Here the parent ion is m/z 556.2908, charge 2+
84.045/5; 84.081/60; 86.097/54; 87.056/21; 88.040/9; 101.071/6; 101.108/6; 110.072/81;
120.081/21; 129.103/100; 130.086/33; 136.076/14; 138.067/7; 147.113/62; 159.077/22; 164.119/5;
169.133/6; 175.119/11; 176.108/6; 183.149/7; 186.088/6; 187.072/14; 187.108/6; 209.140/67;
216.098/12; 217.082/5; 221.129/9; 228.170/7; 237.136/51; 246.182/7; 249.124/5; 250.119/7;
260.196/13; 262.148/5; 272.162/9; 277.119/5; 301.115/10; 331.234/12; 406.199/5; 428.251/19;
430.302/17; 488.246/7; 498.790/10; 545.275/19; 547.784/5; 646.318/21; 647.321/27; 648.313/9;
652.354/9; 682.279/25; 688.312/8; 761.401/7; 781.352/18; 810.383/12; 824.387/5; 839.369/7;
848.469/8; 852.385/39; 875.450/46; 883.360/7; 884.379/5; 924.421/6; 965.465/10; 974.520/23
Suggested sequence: HVNESDVAIK
Reliability: very high
Mods: none | Chemical formula: C47H78N14O17 | Calculated mass: 1110.5669 Da | Mass error: +0.1 ppm | Explained intensity: 67% | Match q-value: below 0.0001 | Observed mass: 1110.567 Da | Order taken from the database: E4-D6
Explained peaks: 147.11 -> y1 | 260.20 -> y2 | 331.23 -> y3 | 430.30 -> y4 | 761.40 -> y7 | 875.45 -> y8 | 974.52 -> y9 | 237.14 -> b2 | 682.28 -> b6 | 781.35 -> b7 | 852.39 -> b8 | 965.47 -> b9 | 129.10 -> y1-H2O | 130.09 -> y1-NH3 | 209.14 -> a2 | 824.39 -> a8 | 547.78 -> precursor-NH3++ | 217.08 -> int. ES | 84.05 -> Imm-E-H2O | 84.08 -> Imm-K-NH3 | 86.10 -> Imm-L/I | 87.06 -> Imm-N | 88.04 -> Imm-D | 101.11 -> Imm-K | 110.07 -> Imm-H

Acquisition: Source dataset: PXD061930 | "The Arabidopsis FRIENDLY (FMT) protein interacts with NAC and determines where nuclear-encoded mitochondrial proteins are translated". Sample species: Arabidopsis thaliana. Sample details: material: seedlings; time: 8 days growth, 6 h biotin labelling; medium: liquid medium; extract: streptavidin-purified biotinylated proteins, on-bead trypsin digest. Protease used: trypsin. The experiment used Q Exactive Plus as its mass spectrometer.